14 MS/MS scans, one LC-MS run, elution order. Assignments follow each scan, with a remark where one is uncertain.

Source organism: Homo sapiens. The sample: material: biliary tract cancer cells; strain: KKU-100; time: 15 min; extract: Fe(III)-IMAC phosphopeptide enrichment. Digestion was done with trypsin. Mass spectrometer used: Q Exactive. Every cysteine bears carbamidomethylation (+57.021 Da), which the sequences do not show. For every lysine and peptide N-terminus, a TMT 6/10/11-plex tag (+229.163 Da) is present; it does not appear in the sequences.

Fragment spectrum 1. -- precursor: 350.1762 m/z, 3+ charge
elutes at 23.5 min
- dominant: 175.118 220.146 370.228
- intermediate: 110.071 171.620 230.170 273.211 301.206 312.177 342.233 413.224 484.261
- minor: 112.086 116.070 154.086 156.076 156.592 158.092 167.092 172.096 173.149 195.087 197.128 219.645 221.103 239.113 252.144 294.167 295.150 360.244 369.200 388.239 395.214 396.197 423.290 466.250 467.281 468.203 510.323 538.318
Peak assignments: 175.118 = y(1) | 312.177 = y(2) | 156.592 = y(2)(2+) | 413.224 = y(3) | 484.261 = y(4) | 301.206 = b(1) | 468.203 = b(2) | 158.092 = y(1)-NH3 | 294.167 = y(2)-H2O | 295.150 = y(2)-NH3 | 395.214 = y(3)-H2O | 396.197 = y(3)-NH3 | 466.250 = y(4)-H2O | 370.228 = b(2)-H3PO4 | 467.281 = b(3)-H3PO4 | 538.318 = b(4)-H3PO4 | 273.211 = a(1) | 221.103 = int. TH-H2O | 239.113 = int. TH | 110.071 = immonium H | 112.086 = immonium R-NH3 | 230.170 = tag ion
Top hit: AS(+79.97)PATHR
Confidence in the match: 0.99
Modifications: phosphorylation on S2 | Chemical formula: C38[13C]4H71N13[15N]O15P | Calculated mass: 1047.5065 Da | Mass error: +0.2 ppm | Share of listed intensity explained: 61% | Neutral mass: 1047.507 Da

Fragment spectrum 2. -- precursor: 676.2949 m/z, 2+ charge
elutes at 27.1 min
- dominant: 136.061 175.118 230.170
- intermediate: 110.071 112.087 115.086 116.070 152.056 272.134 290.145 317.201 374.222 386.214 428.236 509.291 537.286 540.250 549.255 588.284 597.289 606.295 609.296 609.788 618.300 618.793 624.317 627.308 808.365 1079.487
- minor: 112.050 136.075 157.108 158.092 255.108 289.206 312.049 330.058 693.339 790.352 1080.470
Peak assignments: 175.118 = y(1) | 290.145 = y(2) | 317.201 = b(1) | 374.222 = b(2) | 537.286 = b(3) | 624.317 = b(4) | 157.108 = y(1)-H2O | 158.092 = y(1)-NH3 | 272.134 = y(2)-H2O | 428.236 = y(3)-H2O | 693.339 = b(5)-H3PO4 | 808.365 = b(6)-H3PO4 | 1079.487 = b(8)-H3PO4 | 540.250 = b(8)-H3PO4(2+) | 289.206 = a(1) | 509.291 = a(3) | 627.308 = prec-H3PO4(2+) | 112.087 = immonium R-NH3 | 136.075 = immonium Y | 230.170 = tag ion
Top hit: SGYSS(+79.97)DRDR
Confidence in the match: 0.95
Modifications: phosphorylation on S5 | Chemical formula: C48[13C]4H84N16[15N]O23P | Calculated mass: 1350.5768 Da | Mass error: -1.2 ppm | Share of listed intensity explained: 49% | Neutral mass: 1350.575 Da

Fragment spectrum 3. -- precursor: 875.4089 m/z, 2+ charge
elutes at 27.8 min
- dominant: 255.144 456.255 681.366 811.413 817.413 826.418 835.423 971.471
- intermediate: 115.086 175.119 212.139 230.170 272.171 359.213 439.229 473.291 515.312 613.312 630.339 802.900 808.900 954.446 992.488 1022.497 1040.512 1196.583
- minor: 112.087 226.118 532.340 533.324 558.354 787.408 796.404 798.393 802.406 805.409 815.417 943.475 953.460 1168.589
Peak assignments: 175.119 = y(1) | 272.171 = y(2) | 456.255 = y(4) | 681.366 = y(6) | 359.213 = b(1) | 515.312 = b(2) | 630.339 = b(3) | 815.417 = b(5) | 255.144 = y(2)-NH3 | 439.229 = y(4)-NH3 | 1022.497 = y(10)-H3PO4 | 613.312 = b(3)-NH3 | 798.393 = b(5)-NH3 | 971.471 = b(7)-H3PO4 | 1196.583 = b(9)-H3PO4 | 826.418 = prec-H3PO4(2+) | 226.118 = int. PQ | 112.087 = immonium R-NH3 | 230.170 = tag ion
Top hit: ERDGQSS(+79.97)PQPSPR
Confidence in the match: 0.98
Modifications: phosphorylation on S7 | Chemical formula: C65[13C]4H114N22[15N]O28P | Calculated mass: 1748.8046 Da | Mass error: -0.8 ppm | Share of listed intensity explained: 58% | Neutral mass: 1748.803 Da

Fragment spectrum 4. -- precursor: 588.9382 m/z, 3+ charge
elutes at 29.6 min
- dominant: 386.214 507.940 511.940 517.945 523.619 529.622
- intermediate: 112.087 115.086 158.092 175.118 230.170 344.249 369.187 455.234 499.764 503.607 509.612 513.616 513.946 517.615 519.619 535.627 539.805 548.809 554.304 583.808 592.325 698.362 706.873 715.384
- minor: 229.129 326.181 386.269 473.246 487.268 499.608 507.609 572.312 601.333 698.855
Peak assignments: 175.118 = y(1) | 386.214 = y(4) | 473.246 = y(5) | 572.312 = y(6) | 386.269 = b(1) | 158.092 = y(1)-NH3 | 369.187 = y(4)-NH3 | 455.234 = y(5)-H2O | 554.304 = y(6)-H2O | 112.087 = immonium R-NH3 | 230.170 = tag ion
Top hit: RT(+79.97)SSS(+79.97)ERVSPGGR
Confidence in the match: 0.15
Competing matches: RTS(+79.97)SS(+79.97)ERVSPGGR, 0.10; RT(+79.97)SS(+79.97)SERVSPGGR, 0.10; RTS(+79.97)S(+79.97)SERVSPGGR, 0.10
The doubt is over which residue is modified.
Neutral mass: 1763.793 Da

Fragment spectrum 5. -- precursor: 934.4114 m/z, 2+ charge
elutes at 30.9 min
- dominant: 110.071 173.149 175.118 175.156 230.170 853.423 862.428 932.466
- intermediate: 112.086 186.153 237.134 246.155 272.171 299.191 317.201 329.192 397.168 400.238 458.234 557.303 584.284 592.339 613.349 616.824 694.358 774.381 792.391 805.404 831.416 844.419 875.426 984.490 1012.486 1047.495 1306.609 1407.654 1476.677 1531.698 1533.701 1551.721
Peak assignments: 175.118 = y(1) | 246.155 = y(2) | 397.168 = b(1) | 329.192 = y(3)-CH4SO | 458.234 = y(4)-CH4SO | 557.303 = y(5)-CH4SO | 694.358 = y(6)-CH4SO | 831.416 = y(7)-CH4SO | 932.466 = y(8)-CH4SO | 1047.495 = y(9)-CH4SO | 1306.609 = y(12)-CH4SO | 1407.654 = y(13)-CH4SO | 400.238 = b(2)-H3PO4 | 774.381 = b(6)-H3PO4 | 875.426 = b(7)-H3PO4 | 1012.486 = b(8)-H3PO4 | 110.071 = immonium H | 112.086 = immonium R-NH3 | 230.170 = tag ion
Top hit: S(+79.97)TSATDTHHVEM(+15.99)AR
Confidence in the match: 0.55
Competing matches: STSATDT(+79.97)HHVEM(+15.99)AR, 0.30; ST(+79.97)SATDTHHVEM(+15.99)AR, 0.05; STS(+79.97)ATDTHHVEM(+15.99)AR, 0.05
The doubt is over which residue is modified.
Neutral mass: 1866.808 Da

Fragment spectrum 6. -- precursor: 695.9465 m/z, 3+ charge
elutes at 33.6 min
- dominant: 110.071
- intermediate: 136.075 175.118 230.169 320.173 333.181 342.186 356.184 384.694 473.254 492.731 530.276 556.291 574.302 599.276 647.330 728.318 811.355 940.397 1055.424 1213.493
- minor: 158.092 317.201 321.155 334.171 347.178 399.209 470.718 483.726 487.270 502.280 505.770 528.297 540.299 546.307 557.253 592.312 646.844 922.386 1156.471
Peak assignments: 175.118 = y(1) | 599.276 = y(5) | 728.318 = y(6) | 317.201 = b(1) | 158.092 = y(1)-NH3 | 320.173 = y(2)-H2O | 321.155 = y(2)-NH3 | 811.355 = y(7)-CH4SO | 940.397 = y(8)-CH4SO | 1055.424 = y(9)-CH4SO | 1156.471 = y(10)-CH4SO | 1213.493 = y(11)-CH4SO | 487.270 = b(3)-H3PO4 | 574.302 = b(4)-H3PO4 | 356.184 = b(5)-H3PO4(2+) | 384.694 = b(6)-H3PO4(2+) | 492.731 = b(8)-H3PO4(2+) | 557.253 = a(3) | 110.071 = immonium H | 136.075 = immonium Y | 230.169 = tag ion
Top hit: STS(+79.97)SHGTDEM(+15.99)ESSSYR
Confidence in the match: 0.40
Competing matches: ST(+79.97)SSHGTDEM(+15.99)ESSSYR, 0.25; STSS(+79.97)HGTDEM(+15.99)ESSSYR, 0.20
The doubt is over which residue is modified.
Neutral mass: 2084.818 Da

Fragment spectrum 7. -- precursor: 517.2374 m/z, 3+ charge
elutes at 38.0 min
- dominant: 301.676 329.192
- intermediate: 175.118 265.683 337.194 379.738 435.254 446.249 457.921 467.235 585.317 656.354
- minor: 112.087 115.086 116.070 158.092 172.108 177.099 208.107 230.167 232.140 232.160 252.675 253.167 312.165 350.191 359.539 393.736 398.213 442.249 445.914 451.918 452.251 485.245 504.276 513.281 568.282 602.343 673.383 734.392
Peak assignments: 175.118 = y(1) | 232.140 = y(2) | 329.192 = y(3) | 602.343 = b(3) | 301.676 = b(3)(2+) | 673.383 = b(4) | 337.194 = b(4)(2+) | 393.736 = b(5)(2+) | 158.092 = y(1)-NH3 | 312.165 = y(3)-NH3 | 398.213 = y(4)-H3PO4 | 485.245 = y(5)-H3PO4 | 585.317 = b(3)-NH3 | 656.354 = b(4)-NH3 | 435.254 = b(6)-H3PO4(2+) | 112.087 = immonium R-NH3
Top hit: RTDALT(+79.97)SS(+79.97)PGR
Confidence in the match: 0.95
Modifications: phosphorylation on T6 and phosphorylation on S8 | Chemical formula: C54[13C]4H103N18[15N]O26P2 | Calculated mass: 1548.6901 Da | Mass error: +0.1 ppm | Share of listed intensity explained: 62% | Neutral mass: 1548.690 Da

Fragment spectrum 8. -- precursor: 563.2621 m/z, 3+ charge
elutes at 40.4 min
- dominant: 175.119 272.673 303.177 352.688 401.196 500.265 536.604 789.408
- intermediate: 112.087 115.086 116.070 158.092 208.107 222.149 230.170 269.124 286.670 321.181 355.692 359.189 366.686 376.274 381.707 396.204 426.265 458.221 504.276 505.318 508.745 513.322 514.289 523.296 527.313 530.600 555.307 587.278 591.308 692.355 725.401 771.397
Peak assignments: 175.119 = y(1) | 504.276 = y(4) | 591.308 = y(5) | 692.355 = y(6) | 789.408 = y(7) | 222.149 = b(2)(2+) | 286.670 = b(3)(2+) | 366.686 = b(4)(2+) | 158.092 = y(1)-NH3 | 771.397 = y(7)-H2O | 426.265 = b(2)-NH3 | 555.307 = b(3)-NH3 | 401.196 = b(5)-H3PO4(2+) | 587.278 = b(9)-H3PO4(2+) | 530.600 = prec-H3PO4(3+) | 112.087 = immonium R-NH3 | 230.170 = tag ion
Top hit: GRECS(+79.97)PTSSLER
Confidence in the match: 0.99
Modifications: phosphorylation on S5 | Chemical formula: C61[13C]4H112N20[15N]O27PS | Calculated mass: 1686.7599 Da | Mass error: +2.7 ppm | Share of listed intensity explained: 49% | Neutral mass: 1686.764 Da

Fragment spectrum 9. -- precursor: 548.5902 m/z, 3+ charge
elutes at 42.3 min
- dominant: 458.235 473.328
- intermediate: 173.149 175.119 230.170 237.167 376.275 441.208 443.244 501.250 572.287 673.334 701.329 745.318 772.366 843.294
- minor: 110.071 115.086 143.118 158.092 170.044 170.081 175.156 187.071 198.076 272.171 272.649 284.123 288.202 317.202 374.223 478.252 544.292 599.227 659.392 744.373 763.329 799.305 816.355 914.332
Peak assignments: 376.275 = y(1) | 473.328 = y(2) | 237.167 = y(2)(2+) | 659.392 = y(4) | 317.202 = b(1) | 599.227 = b(3) | 843.294 = b(5) | 914.332 = b(6) | 501.250 = b(3)-H3PO4 | 745.318 = b(5)-H3PO4 | 816.355 = b(6)-H3PO4 | 284.123 = int. GEP | 230.170 = tag ion
Top hit: SS(+79.97)DEDAAGEPK
Confidence in the match: 0.95
Modifications: phosphorylation on S2 | Chemical formula: C59[13C]8H109N14[15N]2O29P | Calculated mass: 1642.7493 Da | Mass error: -0.3 ppm | Share of listed intensity explained: 41% | Neutral mass: 1642.749 Da

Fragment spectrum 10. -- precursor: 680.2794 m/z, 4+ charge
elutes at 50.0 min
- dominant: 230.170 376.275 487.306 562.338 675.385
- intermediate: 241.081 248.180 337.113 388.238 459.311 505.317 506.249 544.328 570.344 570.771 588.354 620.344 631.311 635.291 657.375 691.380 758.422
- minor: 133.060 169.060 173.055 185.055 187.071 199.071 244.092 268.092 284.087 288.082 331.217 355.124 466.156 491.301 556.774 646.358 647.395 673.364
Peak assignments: 376.275 = y(1) | 505.317 = y(2) | 562.338 = y(3) | 691.380 = y(4) | 331.217 = b(1) | 388.238 = b(2) | 487.306 = b(3) | 588.354 = b(4) | 675.385 = b(5) | 544.328 = y(3)-H2O | 673.364 = y(4)-H2O | 570.344 = b(4)-H2O | 657.375 = b(5)-H2O | 758.422 = b(6)-H2O | 459.311 = a(3) | 647.395 = a(5) | 169.060 = int. EG-H2O | 173.055 = int. GD | 187.071 = int. EG | 244.092 = int. DQ | 288.082 = int. GDD | 230.170 = tag ion
Top hit: TGVTSTS(+79.97)DS(+79.97)EEEGDDQEGEK
Confidence in the match: 0.50
Competing matches: TGVTST(+79.97)SDS(+79.97)EEEGDDQEGEK, 0.15; TGVTST(+79.97)S(+79.97)DSEEEGDDQEGEK, 0.15
The doubt is over which residue is modified.
Neutral mass: 2717.088 Da

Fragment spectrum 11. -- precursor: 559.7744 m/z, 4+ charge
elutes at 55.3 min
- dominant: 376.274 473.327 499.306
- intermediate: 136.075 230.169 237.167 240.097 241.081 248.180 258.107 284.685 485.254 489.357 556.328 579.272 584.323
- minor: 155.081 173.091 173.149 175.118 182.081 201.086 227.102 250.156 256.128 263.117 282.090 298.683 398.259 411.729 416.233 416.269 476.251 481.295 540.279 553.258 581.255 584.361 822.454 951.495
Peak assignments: 376.274 = y(1) | 473.327 = y(2) | 237.167 = y(2)(2+) | 416.269 = b(2) | 584.361 = y(3)-H2O | 398.259 = b(2)-H2O | 499.306 = b(3)-H3PO4 | 579.272 = b(3)-H2O | 822.454 = b(6)-H3PO4 | 951.495 = b(7)-H3PO4 | 173.091 = int. EA-CO | 201.086 = int. EA | 227.102 = int. PE | 240.097 = int. EQ-H2O | 258.107 = int. EQ | 581.255 = int. PPEEQ | 230.169 = tag ion
Top hit: SVT(+79.97)PPEEQQEAEEPK
Confidence in the match: 0.45
Competing matches: S(+79.97)VTPPEEQQEAEEPK, 0.45
The doubt is over which residue is modified.
Neutral mass: 2235.068 Da

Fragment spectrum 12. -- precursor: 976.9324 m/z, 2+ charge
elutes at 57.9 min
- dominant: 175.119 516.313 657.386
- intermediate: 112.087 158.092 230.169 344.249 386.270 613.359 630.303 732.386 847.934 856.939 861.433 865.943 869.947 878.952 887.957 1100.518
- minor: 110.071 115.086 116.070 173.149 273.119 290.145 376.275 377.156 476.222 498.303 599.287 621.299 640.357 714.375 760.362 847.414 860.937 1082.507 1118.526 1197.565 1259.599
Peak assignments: 175.119 = y(1) | 290.145 = y(2) | 516.313 = y(4) | 732.386 = y(6) | 847.414 = y(7) | 386.270 = b(1) | 158.092 = y(1)-NH3 | 273.119 = y(2)-NH3 | 498.303 = y(4)-H2O | 714.375 = y(6)-H2O | 1100.518 = y(10)-H3PO4 | 657.386 = b(4)-H3PO4 | 112.087 = immonium R-NH3 | 230.169 = tag ion
Top hit: RTTS(+79.97)PSS(+79.97)DTDLLDR
Confidence in the match: 0.60
Competing matches: RTTS(+79.97)PS(+79.97)SDTDLLDR, 0.25
The doubt is over which residue is modified.
Neutral mass: 1951.850 Da

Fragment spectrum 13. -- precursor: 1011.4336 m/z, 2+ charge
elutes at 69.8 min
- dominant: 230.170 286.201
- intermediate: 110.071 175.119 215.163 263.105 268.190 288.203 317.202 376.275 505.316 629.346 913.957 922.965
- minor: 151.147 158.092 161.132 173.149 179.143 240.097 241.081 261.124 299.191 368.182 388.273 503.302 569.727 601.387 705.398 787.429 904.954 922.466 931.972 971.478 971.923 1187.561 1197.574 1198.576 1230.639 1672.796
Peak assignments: 175.119 = y(1) | 288.203 = y(2) | 787.429 = y(6) | 317.202 = b(1) | 503.302 = b(3) | 158.092 = y(1)-NH3 | 971.478 = y(8)-H3PO4 | 1197.574 = y(10)-H3PO4 | 629.346 = b(5)-H3PO4 | 388.273 = a(2) | 230.170 = tag ion | 1198.576 = y(10)-H3PO4 13C
Top hit: SVSGS(+79.97)PES(+79.97)DELQELR
Confidence in the match: 0.98
Modifications: phosphorylation on S5 and phosphorylation on S8 | Chemical formula: C74[13C]4H131N20[15N]O37P2 | Calculated mass: 2020.8595 Da | Mass error: -3.4 ppm | Share of listed intensity explained: 33% | Neutral mass: 2020.853 Da

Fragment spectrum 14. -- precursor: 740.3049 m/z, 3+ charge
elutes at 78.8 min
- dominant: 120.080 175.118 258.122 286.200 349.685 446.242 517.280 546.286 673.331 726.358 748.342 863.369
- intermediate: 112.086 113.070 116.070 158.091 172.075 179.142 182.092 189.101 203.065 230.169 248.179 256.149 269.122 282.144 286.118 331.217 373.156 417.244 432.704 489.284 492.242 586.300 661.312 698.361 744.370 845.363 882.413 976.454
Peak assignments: 175.118 = y(1) | 417.244 = y(3) | 546.286 = y(4) | 661.312 = y(5) | 748.342 = y(6) | 863.369 = y(7) | 976.454 = y(8) | 331.217 = b(1) | 446.242 = b(2) | 517.280 = b(3) | 158.091 = y(1)-NH3 | 845.363 = y(7)-H2O | 586.300 = b(4)-H3PO4 | 673.331 = b(5)-H3PO4 | 744.370 = b(6)-H3PO4 | 489.284 = a(3) | 203.065 = int. DS | 112.086 = immonium R-NH3 | 120.080 = immonium F | 230.169 = tag ion
Top hit: TDAS(+79.97)SAS(+79.97)SFLDSDELER
Confidence in the match: 0.30
Competing matches: TDAS(+79.97)SASS(+79.97)FLDSDELER, 0.25; TDASS(+79.97)ASS(+79.97)FLDSDELER, 0.15; TDASS(+79.97)AS(+79.97)SFLDSDELER, 0.15
The doubt is over which residue is modified.
Neutral mass: 2217.893 Da